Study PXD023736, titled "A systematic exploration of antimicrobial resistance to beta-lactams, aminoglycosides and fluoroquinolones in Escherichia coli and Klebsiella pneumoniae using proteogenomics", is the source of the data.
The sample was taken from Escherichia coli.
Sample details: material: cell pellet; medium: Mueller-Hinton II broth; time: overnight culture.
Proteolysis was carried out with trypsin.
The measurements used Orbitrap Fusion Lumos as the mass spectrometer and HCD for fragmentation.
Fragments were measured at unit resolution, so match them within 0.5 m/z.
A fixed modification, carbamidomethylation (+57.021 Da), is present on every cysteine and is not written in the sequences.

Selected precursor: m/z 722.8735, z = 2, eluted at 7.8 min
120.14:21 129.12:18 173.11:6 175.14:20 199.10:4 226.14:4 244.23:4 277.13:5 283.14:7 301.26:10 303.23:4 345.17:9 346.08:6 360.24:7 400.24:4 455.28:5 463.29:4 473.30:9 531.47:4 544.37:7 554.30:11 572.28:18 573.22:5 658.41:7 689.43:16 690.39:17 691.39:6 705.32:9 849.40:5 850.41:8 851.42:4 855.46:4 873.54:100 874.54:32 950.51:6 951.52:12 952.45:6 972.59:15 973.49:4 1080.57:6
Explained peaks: y1 +R 175.14; y7 705.32; y9 +PA 873.54; y10 +V 972.59; b2 +AT 173.11; b4 +GD 345.17; b5 +K 473.30; b6 +V 572.28; y9-H2O 855.46; b5-H2O 455.28; b6-H2O 554.30; b10-H2O 850.41; b11-H2O 951.52; a6 544.37; b6 iso1 573.22; y9 iso1 874.54; y10 iso1 973.49
Call: ATGDKVPAGATSVDR (prob. 0.90)
Elemental formula: C59H101N19O23; Calculated mass: 1443.7318 Da; Precursor error: +0.5 ppm; Matched intensity: 61%; Cleavages seen: 6 of 14; Organism: Escherichia coli; Neutral mass: 1443.732 Da; Residues whose order the peaks leave open: A1-T2, G3-D4, P7-A8, G9-D14